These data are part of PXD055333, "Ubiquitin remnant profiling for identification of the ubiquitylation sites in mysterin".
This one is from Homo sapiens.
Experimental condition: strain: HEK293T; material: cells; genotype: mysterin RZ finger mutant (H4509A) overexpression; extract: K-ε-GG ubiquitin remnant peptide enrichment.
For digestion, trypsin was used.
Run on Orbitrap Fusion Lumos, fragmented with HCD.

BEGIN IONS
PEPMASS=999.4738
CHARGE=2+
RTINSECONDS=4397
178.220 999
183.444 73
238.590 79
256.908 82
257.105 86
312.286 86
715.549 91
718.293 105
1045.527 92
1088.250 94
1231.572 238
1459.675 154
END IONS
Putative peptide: [-17.0265]-QQGK[+114.0429]EVGETLLYYGC[+57.0215]R
Match probability: 0.90
Formula: C86H132N24O29S
Calculated mass: 1996.9313 Da
Explained intensity: 27%
Backbone bonds with an ion: 4 of 15
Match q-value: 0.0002
Protein: NADPH--cytochrome P450 reductase (POR, P16435)
Residues: 552-567
Precursor neutral mass: 1996.933 Da
Stretches of unproven order: Q1-K4, E5-V6, G7-E8, T9-L11, Y12-R16
Peak annotations:
m/z 718.293: y5
m/z 1045.527: y8 +TLL
m/z 1231.572: y10 +GE
m/z 1459.675: y12 +EV